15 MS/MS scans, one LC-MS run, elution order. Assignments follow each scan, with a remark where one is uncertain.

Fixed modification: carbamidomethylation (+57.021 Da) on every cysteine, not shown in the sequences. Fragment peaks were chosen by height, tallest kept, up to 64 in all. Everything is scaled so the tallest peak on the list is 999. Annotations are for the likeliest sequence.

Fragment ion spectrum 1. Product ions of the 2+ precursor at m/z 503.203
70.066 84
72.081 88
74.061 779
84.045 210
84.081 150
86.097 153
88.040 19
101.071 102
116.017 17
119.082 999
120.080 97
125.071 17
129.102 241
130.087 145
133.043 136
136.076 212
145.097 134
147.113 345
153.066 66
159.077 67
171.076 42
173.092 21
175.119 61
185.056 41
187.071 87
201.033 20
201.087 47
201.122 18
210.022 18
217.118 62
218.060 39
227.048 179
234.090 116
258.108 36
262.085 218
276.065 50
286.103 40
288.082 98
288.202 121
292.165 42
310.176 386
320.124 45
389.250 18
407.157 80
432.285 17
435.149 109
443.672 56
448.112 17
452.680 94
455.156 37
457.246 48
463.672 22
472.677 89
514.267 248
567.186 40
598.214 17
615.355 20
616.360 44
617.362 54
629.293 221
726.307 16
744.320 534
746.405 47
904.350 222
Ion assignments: 74.061 (a1); 744.320 (y6); 310.176 (y2); 147.113 (y1); 514.267 (y4); 129.102 (y1-H2O); 904.350 (y7); 629.293 (y5); 262.085 (b2); 136.076 (Imm-Y); 84.081 (Imm-K-NH3); 130.087 (y1-NH3); 133.043 (Imm-C(cam)); 234.090 (a2); 435.149 (internal-DDGF); 288.082 (internal-DDG); 120.080 (Imm-F); 452.680 (y7²⁺); 443.672 (y7-H2O²⁺); 276.065 (internal-CD); 457.246 (y3); 320.124 (internal-DGF); 292.165 (y2-H2O); 88.040 (Imm-D); 448.112 (internal-CDDG); 726.307 (y6-H2O)
Putative peptide: TCDDGFYK, 0.99
Modified residues: only the fixed ones; Calculated monoisotopic mass: 1004.3909 Da; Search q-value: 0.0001

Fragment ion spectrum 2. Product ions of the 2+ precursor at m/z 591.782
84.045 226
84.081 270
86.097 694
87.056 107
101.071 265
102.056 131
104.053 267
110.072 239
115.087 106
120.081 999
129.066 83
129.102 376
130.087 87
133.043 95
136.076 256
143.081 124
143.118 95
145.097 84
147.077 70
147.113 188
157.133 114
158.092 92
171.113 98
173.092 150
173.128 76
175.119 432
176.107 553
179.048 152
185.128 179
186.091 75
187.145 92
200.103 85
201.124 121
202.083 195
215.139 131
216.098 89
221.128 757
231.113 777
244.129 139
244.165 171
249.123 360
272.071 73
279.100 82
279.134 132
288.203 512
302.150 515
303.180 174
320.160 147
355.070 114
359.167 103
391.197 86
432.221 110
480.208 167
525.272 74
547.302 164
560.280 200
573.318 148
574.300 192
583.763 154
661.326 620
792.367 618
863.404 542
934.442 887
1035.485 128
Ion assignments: 120.081 (Imm-F); 934.442 (y8); 231.113 (b2-H2O); 221.128 (a2); 661.326 (y5); 792.367 (y6); 863.404 (y7); 302.150 (b3-H2O); 175.119 (y1); 249.123 (b2); 104.053 (Imm-M); 101.071 (Imm-Q); 84.045 (Imm-E-H2O); 560.280 (y4); 303.180 (y2); 173.092 (internal-TA); 320.160 (b3); 244.129 (internal-TAA); 102.056 (Imm-E); 1035.485 (y9); 143.081 (internal-AA); 432.221 (y3); 115.087 (internal-AA-CO); 158.092 (y1-NH3); 391.197 (b4); 145.097 (internal-TA-CO)
Putative peptide: FTAAMTQEQR, 0.99
Modified residues: none; Calculated monoisotopic mass: 1181.5499 Da; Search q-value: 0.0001

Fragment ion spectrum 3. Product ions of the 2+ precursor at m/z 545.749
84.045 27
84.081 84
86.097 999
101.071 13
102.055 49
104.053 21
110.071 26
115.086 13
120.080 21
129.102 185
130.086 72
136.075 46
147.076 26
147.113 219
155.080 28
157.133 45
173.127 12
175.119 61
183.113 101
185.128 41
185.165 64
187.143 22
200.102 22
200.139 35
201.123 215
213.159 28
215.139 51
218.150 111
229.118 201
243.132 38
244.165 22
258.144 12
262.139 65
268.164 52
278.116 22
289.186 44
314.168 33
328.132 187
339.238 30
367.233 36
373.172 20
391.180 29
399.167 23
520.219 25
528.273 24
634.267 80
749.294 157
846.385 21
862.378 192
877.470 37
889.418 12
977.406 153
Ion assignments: 86.097 (Imm-L/I); 147.113 (y1); 201.123 (a2); 229.118 (b2); 862.378 (y7); 129.102 (y1-H2O); 749.294 (y6); 977.406 (y8); 84.081 (Imm-K-NH3); 634.267 (y5); 130.086 (y1-NH3); 262.139 (y2); 102.055 (Imm-E); 391.180 (y3); 84.045 (Imm-E-H2O); 520.219 (y4); 373.172 (y3-H2O)
Putative peptide: LDLDNEEDK, 0.99
Modified residues: none; Calculated monoisotopic mass: 1089.4826 Da; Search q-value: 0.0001

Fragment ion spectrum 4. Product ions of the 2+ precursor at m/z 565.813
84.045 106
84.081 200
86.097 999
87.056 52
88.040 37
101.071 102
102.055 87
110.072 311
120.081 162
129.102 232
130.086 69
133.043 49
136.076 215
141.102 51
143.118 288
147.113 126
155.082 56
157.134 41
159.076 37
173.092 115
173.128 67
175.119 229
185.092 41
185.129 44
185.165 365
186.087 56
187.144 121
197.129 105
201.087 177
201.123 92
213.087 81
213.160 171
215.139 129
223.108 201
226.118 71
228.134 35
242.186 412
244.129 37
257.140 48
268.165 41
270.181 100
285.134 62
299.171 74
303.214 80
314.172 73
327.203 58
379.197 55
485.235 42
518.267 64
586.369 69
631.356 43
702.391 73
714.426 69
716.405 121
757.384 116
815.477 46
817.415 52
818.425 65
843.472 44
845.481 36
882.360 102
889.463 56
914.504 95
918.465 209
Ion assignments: 86.097 (Imm-L/I); 185.165 (a2); 175.119 (y1); 918.465 (y8); 213.160 (b2); 84.045 (Imm-Q-NH3); 101.071 (Imm-Q); 702.391 (y6); 518.267 (y4); 817.415 (y7); 631.356 (y5); 88.040 (Imm-D)
Putative peptide: IVTDALQQSR, 0.99
Modified residues: none; Calculated monoisotopic mass: 1129.6091 Da; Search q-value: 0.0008

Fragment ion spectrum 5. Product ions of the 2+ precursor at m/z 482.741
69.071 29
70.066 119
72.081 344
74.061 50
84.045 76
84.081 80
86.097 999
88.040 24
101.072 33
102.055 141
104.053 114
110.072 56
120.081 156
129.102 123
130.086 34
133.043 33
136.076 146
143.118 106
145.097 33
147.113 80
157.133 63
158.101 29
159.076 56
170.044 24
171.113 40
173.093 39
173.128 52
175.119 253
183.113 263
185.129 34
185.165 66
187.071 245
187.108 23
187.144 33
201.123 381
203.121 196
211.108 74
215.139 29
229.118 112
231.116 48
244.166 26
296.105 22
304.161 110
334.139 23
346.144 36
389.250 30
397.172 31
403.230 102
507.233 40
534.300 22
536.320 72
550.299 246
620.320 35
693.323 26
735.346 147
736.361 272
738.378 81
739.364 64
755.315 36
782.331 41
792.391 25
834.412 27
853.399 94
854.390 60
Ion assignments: 201.123 (a2); 72.081 (Imm-V); 736.361 (y6); 175.119 (y1); 550.299 (y4); 120.081 (Imm-F); 102.055 (a1); 229.118 (b2); 304.161 (y2); 403.230 (y3); 84.045 (Imm-E-H2O); 211.108 (b2-H2O); 397.172 (b4-H2O); 334.139 (internal-GEF)
Putative peptide: EVGEFVER, 0.99
Modified residues: none; Calculated monoisotopic mass: 963.4662 Da; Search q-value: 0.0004
Probable second peptide in the scan: MVDICTAR (2+, m/z 483.23): 231.116 (b2); 346.144 (b3); 507.233 (y4); 620.320 (y5); 735.346 (y6); 834.412 (y7)

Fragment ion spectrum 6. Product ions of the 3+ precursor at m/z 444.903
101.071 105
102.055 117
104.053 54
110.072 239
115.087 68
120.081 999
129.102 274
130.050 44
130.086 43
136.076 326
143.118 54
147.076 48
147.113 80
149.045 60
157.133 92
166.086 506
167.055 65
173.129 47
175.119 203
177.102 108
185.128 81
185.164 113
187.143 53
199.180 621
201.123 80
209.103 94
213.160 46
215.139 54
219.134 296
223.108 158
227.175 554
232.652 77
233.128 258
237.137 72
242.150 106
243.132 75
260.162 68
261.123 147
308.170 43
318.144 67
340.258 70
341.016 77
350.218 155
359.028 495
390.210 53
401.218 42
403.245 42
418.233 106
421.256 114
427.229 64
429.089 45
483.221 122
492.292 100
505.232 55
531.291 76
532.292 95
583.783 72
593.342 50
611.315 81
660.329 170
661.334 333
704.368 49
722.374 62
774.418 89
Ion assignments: 661.334 (y5); 175.119 (y1); 242.150 (a3); 532.292 (y9²⁺); 774.418 (y6)
Putative peptide: TAPTTSIVLCNR, 0.75

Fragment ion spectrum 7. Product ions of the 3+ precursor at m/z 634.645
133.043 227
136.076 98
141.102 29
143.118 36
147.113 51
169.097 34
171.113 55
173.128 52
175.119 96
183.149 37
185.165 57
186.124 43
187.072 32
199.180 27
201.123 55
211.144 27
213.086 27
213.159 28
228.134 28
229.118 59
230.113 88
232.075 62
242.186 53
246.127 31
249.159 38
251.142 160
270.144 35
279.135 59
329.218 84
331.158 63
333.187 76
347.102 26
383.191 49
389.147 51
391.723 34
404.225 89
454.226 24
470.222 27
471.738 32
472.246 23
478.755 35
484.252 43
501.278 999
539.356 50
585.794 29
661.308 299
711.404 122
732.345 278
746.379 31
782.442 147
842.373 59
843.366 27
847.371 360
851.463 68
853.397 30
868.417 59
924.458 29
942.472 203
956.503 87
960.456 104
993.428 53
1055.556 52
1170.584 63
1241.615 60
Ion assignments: 501.278 (y5); 847.371 (y8); 661.308 (y6); 732.345 (y7); 133.043 (Imm-C(cam)); 942.472 (b9); 251.142 (y5²⁺); 782.442 (b8); 711.404 (b7); 960.456 (y9); 175.119 (y1); 404.225 (y4); 230.113 (internal-AGT); 329.218 (b3); 333.187 (y3); 331.158 (y6²⁺); 1170.584 (b11); 232.075 (internal-AC); 1241.615 (b12); 229.118 (internal-LD); 201.123 (internal-LS); 171.113 (internal-LG); 242.186 (b2); 173.128 (internal-LS-CO); 1055.556 (b10); 389.147 (internal-CLD); 539.356 (b5); 383.191 (internal-PLGD); 484.252 (y5-NH3); 183.149 (internal-PL-CO); 143.118 (internal-LG-CO); 391.723 (b8²⁺); 169.097 (internal-PA); 471.738 (b9²⁺); 187.072 (internal-DA); 924.458 (b9-H2O); 585.794 (b11²⁺); 141.102 (internal-PA-CO); 211.144 (internal-PL); 347.102 (internal-DAC); 454.226 (internal-PLGDA)
Putative peptide: KLSPLGDACLDACPAGTR, 0.99
Modified residues: only the fixed ones; Calculated monoisotopic mass: 1900.9135 Da; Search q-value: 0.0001

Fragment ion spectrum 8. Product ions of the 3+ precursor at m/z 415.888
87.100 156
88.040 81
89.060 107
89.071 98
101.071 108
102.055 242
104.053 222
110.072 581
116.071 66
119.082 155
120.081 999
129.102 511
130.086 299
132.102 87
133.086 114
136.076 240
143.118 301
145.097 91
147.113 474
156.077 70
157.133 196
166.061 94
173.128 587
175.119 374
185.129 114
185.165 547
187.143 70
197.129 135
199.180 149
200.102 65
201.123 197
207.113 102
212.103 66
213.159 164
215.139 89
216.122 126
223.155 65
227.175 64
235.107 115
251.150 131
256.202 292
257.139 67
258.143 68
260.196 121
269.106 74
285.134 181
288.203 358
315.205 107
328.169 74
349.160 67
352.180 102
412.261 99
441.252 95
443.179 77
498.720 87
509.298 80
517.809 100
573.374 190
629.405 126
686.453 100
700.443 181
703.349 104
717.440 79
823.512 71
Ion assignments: 120.081 (Imm-F); 110.072 (Imm-H); 129.102 (y1-H2O); 147.113 (y1); 130.086 (y1-NH3); 104.053 (Imm-M); 700.443 (y6); 260.196 (y2); 441.252 (internal-PMVL); 328.169 (internal-PMV); 187.143 (y3²⁺)
Putative peptide: TCFHPMVLIK, 0.90
Modified residues: only the fixed ones; Calculated monoisotopic mass: 1244.6410 Da; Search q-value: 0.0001

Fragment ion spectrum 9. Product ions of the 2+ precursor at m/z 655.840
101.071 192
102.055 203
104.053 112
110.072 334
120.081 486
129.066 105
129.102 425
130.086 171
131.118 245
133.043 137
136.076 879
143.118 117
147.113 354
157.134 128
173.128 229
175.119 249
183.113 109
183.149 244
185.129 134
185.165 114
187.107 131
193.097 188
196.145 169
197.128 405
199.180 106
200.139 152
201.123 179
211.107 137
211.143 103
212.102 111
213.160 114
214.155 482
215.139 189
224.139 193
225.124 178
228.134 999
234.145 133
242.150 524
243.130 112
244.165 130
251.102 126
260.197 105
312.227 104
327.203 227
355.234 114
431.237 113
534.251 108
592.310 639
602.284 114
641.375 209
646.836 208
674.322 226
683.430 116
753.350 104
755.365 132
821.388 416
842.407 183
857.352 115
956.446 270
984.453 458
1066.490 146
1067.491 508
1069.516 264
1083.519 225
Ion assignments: 136.076 (Imm-Y); 592.310 (y5); 242.150 (b2); 120.081 (Imm-F); 214.155 (a2); 129.102 (y1-H2O); 147.113 (y1); 956.446 (y8); 646.836 (precursor-H2O²⁺); 224.139 (b2-H2O); 101.071 (a1); 842.407 (y7); 225.124 (b2-NH3); 130.086 (y1-NH3); 234.145 (y2); 755.365 (y6); 355.234 (b3)
Putative peptide: QLINSYPNFSK, 0.99
Modified residues: none; Calculated monoisotopic mass: 1309.6667 Da; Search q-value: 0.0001
Probable second peptide in the scan: INVYFNEAAGGR (2+, m/z 655.83): 175.119 (y1); 228.134 (b2); 327.203 (b3); 431.237 (y5); 674.322 (y7); 821.388 (y8); 984.453 (y9); 1083.519 (y10)

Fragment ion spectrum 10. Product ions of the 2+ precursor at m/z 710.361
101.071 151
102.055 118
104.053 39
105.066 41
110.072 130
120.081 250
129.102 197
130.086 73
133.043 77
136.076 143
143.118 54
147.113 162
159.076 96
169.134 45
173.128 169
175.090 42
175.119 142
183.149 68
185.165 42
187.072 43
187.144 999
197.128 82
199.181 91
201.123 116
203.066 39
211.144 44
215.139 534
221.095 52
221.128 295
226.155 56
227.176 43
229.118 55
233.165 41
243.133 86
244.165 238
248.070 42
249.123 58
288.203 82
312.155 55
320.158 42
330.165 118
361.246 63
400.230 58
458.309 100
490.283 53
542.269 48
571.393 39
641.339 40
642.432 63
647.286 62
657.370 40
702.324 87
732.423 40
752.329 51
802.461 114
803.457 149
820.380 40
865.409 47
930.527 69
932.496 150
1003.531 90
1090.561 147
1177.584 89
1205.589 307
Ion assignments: 187.144 (a2); 215.139 (b2); 1205.589 (y11); 129.102 (y1-H2O); 147.113 (y1); 932.496 (y8); 803.457 (y7); 1090.561 (y10); 102.055 (Imm-E); 330.165 (b3); 201.123 (internal-LD-CO); 159.076 (internal-SA); 1003.531 (y9); 243.133 (internal-EI); 197.128 (b2-H2O); 130.086 (y1-NH3); 361.246 (y3); 229.118 (internal-LD); 312.155 (b3-H2O); 490.283 (y4); 732.423 (y6); 203.066 (internal-DS)
Putative peptide: TLDSAEAEIETLK, 0.99
Modified residues: none; Calculated monoisotopic mass: 1418.7141 Da; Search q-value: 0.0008

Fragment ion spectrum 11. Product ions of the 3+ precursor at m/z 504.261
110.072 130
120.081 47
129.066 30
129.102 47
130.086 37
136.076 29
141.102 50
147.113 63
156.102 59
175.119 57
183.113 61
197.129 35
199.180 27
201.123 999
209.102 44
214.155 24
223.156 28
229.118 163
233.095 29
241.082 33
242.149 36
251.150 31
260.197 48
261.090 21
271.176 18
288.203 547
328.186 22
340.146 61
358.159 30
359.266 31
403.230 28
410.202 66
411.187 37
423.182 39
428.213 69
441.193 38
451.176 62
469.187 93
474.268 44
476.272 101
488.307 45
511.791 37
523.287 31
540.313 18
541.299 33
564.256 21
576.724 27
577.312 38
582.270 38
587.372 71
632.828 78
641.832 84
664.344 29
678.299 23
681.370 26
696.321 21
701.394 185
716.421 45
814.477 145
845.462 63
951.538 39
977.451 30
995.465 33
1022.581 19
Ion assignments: 201.123 (a2); 288.203 (y2); 701.394 (y6); 229.118 (b2); 814.477 (y7); 110.072 (Imm-H); 476.272 (y8²⁺); 469.187 (internal-EMAH); 641.832 (y11²⁺); 632.828 (y11-H2O²⁺); 340.146 (internal-MAH); 175.119 (y1); 474.268 (y4); 209.102 (internal-AH); 951.538 (y8); 577.312 (y10²⁺); 511.791 (y9²⁺); 251.150 (internal-HI); 358.159 (b3); 233.095 (internal-EM-CO); 403.230 (y3); 223.156 (internal-HI-CO); 261.090 (internal-EM); 1022.581 (y9); 271.176 (y2-NH3)
Putative peptide: DIEMAHINIADLR, 0.99
Modified residues: none; Calculated monoisotopic mass: 1509.7610 Da; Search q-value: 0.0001

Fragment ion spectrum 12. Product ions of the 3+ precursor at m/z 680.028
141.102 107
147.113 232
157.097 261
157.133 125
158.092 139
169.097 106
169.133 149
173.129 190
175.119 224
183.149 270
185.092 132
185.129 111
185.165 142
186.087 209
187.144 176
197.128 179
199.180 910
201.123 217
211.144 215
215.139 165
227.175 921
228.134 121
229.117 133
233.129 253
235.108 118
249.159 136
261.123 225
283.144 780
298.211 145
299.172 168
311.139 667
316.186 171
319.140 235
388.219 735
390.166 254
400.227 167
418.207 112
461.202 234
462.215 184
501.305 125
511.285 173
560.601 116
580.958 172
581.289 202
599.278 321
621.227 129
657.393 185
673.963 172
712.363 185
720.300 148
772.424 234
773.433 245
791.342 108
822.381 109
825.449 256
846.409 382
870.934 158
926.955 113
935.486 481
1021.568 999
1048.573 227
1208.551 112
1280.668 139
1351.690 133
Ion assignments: 1021.568 (y9); 227.175 (b2); 199.180 (a2); 599.278 (y5); 825.449 (y7); 390.166 (internal-PYE); 461.202 (internal-APYE); 147.113 (y1); 581.289 (y15³⁺ 13C); 712.363 (y6); 462.215 (y4); 511.285 (y9²⁺); 580.958 (y15³⁺); 870.934 (y15²⁺); 720.300 (internal-PYEACV); 298.211 (b3); 1280.668 (y11)
Putative peptide: LLAPYEACVPVLLHGEEK, 0.99
Modified residues: only the fixed ones; Calculated monoisotopic mass: 2037.0605 Da; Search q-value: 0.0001

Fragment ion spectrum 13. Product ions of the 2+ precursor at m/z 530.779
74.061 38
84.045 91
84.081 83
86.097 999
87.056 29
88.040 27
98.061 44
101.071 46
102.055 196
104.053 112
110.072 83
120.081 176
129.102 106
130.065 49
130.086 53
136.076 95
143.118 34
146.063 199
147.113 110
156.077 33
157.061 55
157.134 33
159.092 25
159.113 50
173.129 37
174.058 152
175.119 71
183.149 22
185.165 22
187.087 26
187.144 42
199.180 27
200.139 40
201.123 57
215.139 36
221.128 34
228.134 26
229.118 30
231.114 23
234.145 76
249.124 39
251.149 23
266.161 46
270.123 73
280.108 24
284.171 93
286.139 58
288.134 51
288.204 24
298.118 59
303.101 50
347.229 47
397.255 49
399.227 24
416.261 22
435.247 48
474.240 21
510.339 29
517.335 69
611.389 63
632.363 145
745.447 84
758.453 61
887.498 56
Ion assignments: 86.097 (Imm-L/I); 146.063 (a1); 102.055 (Imm-E); 120.081 (Imm-F); 174.058 (b1); 104.053 (Imm-M); 147.113 (y1); 129.102 (y1-H2O); 284.171 (y2); 84.045 (Imm-E-H2O); 84.081 (Imm-K-NH3); 110.072 (Imm-H); 611.389 (y5); 758.453 (y6); 887.498 (y7); 130.086 (y1-NH3); 303.101 (b2); 397.255 (y3); 435.247 (y7-H2O²⁺); 266.161 (y2-H2O); 187.144 (internal-TL-CO); 249.124 (internal-FT); 74.061 (Imm-T); 215.139 (internal-TL); 221.128 (internal-FT-CO); 510.339 (y4); 231.114 (internal-FT-H2O); 251.149 (internal-LH)
Putative peptide: (+42.01)-MEFTLLHK, 0.99
Modified residues: acetylation on the N-terminus; Calculated monoisotopic mass: 1059.5423 Da; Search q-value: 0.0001

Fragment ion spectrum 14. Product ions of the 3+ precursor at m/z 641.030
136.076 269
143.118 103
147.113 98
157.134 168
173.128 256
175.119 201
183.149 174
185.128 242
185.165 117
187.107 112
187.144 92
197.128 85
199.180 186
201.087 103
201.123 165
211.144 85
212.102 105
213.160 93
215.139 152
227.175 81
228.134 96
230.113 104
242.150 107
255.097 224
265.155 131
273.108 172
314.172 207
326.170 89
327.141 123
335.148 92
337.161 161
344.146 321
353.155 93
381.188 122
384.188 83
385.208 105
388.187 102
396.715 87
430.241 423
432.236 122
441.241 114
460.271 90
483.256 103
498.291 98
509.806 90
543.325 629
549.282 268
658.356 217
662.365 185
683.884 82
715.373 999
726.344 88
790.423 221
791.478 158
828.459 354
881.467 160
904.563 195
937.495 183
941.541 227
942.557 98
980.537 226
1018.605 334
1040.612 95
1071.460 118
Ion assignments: 715.373 (y7); 543.325 (y5); 430.241 (y4); 828.459 (y8); 185.128 (b2); 941.541 (y9); 980.537 (b10); 658.356 (y6); 314.172 (b3); 175.119 (y1); 157.134 (a2); 881.467 (b9); 385.208 (internal-AEIA); 483.256 (internal-PNTAV); 498.291 (b5); 1040.612 (y10); 326.170 (internal-DIP); 384.188 (internal-APNT)
Putative peptide: IAEIAPNTAVLLGDIPASR, 0.99
Modified residues: none; Calculated monoisotopic mass: 1920.0680 Da; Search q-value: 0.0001

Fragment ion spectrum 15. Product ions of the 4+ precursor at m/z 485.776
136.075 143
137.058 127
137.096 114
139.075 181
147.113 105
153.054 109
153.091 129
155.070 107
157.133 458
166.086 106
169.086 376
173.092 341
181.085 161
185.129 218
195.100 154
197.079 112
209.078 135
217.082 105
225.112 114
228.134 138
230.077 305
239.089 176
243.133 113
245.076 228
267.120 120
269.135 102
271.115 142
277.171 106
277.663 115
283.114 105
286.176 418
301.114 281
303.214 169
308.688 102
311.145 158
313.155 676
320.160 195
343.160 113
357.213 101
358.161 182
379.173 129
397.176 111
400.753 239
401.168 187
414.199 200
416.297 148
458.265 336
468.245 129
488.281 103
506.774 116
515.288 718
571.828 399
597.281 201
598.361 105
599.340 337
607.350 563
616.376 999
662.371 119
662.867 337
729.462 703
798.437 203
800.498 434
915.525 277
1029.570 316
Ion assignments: 616.376 (y5); 515.288 (y9²⁺); 729.462 (y6); 607.350 (y11²⁺); 157.133 (internal-AL-CO); 800.498 (y7); 571.828 (y10²⁺); 599.340 (b5); 458.265 (y8²⁺); 1029.570 (y9); 230.077 (internal-ND); 301.114 (internal-NDA); 915.525 (y8); 400.753 (y7²⁺); 245.076 (internal-DE); 185.129 (internal-AL); 798.437 (b7); 414.199 (internal-ALND); 358.161 (internal-DEL); 303.214 (y2); 416.297 (y3); 228.134 (internal-LN); 468.245 (b4-H2O); 662.371 (y12-H2O²⁺); 506.774 (y9-NH3²⁺); 243.133 (internal-EL); 343.160 (internal-LND); 147.113 (y1); 217.082 (internal-DE-CO); 598.361 (y5-H2O); 357.213 (b3)
Putative peptide: LKDELQALNDALEALRK, 0.99
Modified residues: none; Calculated monoisotopic mass: 1939.0738 Da; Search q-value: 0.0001

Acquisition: Sample from Giardia lamblia ATCC 50803. Digestion enzyme: trypsin. Fragmentation by HCD; spectra measured on Q Exactive Plus.